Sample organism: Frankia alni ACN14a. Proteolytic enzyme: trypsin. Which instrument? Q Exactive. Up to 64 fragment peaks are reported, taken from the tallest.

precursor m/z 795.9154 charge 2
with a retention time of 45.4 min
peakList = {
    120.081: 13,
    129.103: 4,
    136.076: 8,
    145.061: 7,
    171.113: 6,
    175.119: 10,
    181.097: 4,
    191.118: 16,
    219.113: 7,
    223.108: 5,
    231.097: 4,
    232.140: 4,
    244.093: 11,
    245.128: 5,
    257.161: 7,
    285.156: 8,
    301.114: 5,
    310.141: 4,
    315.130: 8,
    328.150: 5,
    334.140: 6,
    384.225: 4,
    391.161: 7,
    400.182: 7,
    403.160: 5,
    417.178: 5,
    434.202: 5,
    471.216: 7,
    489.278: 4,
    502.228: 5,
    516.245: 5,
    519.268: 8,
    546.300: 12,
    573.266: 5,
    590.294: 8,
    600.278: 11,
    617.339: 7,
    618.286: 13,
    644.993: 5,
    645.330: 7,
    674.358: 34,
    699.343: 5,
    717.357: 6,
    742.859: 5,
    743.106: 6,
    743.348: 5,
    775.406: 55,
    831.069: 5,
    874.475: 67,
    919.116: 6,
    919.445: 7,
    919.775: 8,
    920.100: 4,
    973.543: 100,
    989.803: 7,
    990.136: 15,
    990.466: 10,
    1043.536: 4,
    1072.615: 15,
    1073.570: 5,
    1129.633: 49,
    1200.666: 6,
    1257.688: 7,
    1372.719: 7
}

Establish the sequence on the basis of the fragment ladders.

From precursor m/z 795.9154 and charge 2+, the neutral mass comes to 1589.816 Da.

From a start of water plus a proton (19.018), the y ions read from the C-terminal end:
y1 175.119: +156.101 = R
y2 232.140: +57.021 = G
y(n) 489.278: +257.138 = tentatively E + K, or R + T, order unknown
y(n) 546.300: +57.022 = G
y(n) 617.339: +71.039 = A
y(n) 674.358: +57.019 = G
y(n) 775.406: +101.048 = T
y(n) 874.475: +99.069 = V
y(n) 973.543: +99.068 = V
y(n) 1072.615: +99.072 = V
y(n) 1129.633: +57.018 = G
y(n) 1200.666: +71.033 = A
y(n) 1257.688: +57.022 = G
y(n) 1372.719: +115.031 = D
Taking the last y ion from MH+ leaves 218.10 = tentatively A + F, order unknown

b ions read from the N-terminal end; the starting point is a proton (1.007):
b2 219.113: +218.106 = tentatively A + F, order unknown
b3 334.140: +115.027 = D
b4 391.161: +57.021 = G
b(n) 618.286: +227.125 = tentatively A + R, or L/I + N, or Q + V, order unknown
b(n) 717.357: +99.071 = V

These steps get as far as [gap 218.106]DGAGVVVTGAG[gap 257.138]GR, leaving the gaps open.

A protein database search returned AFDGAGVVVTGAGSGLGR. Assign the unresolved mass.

218.106 = AF (calculated 218.106)
257.138 = SGL (calculated 257.138)
Its calculated mass is 1589.816 Da, and the precursor gives 1589.816.

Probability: 0.99
Labelled peaks:
ion	m/z
y11	973.543
y10	874.475
y9	775.406
y13	1129.633
y8	674.358
a2	191.118
y12	1072.615
F immonium	120.081
b7	618.286
y6	546.300
internal DGA	244.093
b7-H2O	600.278
y1	175.119
a7	590.294
internal GAGV	285.156
b2	219.113
internal GS	145.061
y16	1372.719
y15	1257.688
b4	391.161
y7	617.339
y14	1200.666
internal GL	171.113
b3	334.140
b8	717.357
internal DGAG	301.114
b8-H2O	699.343
y2	232.140
y5	489.278